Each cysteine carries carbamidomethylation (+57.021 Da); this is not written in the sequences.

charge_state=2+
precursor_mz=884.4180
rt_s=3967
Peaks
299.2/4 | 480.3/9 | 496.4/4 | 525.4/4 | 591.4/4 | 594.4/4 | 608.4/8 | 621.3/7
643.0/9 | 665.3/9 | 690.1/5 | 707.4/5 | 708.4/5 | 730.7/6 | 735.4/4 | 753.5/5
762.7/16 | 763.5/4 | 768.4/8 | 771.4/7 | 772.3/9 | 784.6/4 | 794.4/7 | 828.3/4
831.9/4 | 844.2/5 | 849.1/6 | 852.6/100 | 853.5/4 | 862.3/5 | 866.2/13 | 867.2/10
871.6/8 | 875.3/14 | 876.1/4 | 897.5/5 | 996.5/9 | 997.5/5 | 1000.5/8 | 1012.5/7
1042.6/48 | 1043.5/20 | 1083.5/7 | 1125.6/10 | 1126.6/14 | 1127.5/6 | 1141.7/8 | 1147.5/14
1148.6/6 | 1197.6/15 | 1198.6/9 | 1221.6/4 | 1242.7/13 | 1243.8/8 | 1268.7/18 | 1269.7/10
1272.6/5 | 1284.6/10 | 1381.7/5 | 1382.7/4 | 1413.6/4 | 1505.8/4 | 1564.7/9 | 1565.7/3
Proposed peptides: {"LLQEHFEVEM[Oxidation]YEGK": "confident, 99%"}
Mods: oxidation on M10 | Cleavages seen: 10 of 13 | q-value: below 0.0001 | Species: Staphylococcus aureus | Observed mass: 1766.821 Da | Order not fixed by the main ion series: Y11-E12, G13-K14
Fragment assignments:
precursor-H2O²⁺: 875.3
y9: 1147.5
b9: 1125.6
y10: 1284.6
y10²⁺: 643.0
y6: 772.3
b12: 1564.7
b8: 996.5
b6: 768.4
y8: 1000.5
y12²⁺: 771.4
b5: 621.3
y9 isotope: 1148.6
b10: 1272.6
y11²⁺: 707.4
b8 isotope: 997.5
b7: 897.5
y11: 1413.6
b12 isotope: 1565.7

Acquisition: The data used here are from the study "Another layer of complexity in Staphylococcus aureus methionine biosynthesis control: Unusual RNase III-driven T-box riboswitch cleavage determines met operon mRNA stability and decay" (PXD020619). The sample originates from Staphylococcus aureus subsp. aureus str. Newman. Sample conditions: strain: Newman; material: cells; medium: chemically defined medium without methionine; treatment: methionine addition after methionine deprivation; dose: 10 mM methionine; time: 60 min after methionine addition; method: Orbitrap Elite, label-free. Protein digestion was performed with trypsin. Ion dissociation was performed by CID. Fragments were measured at unit resolution, so match them within 0.5 m/z.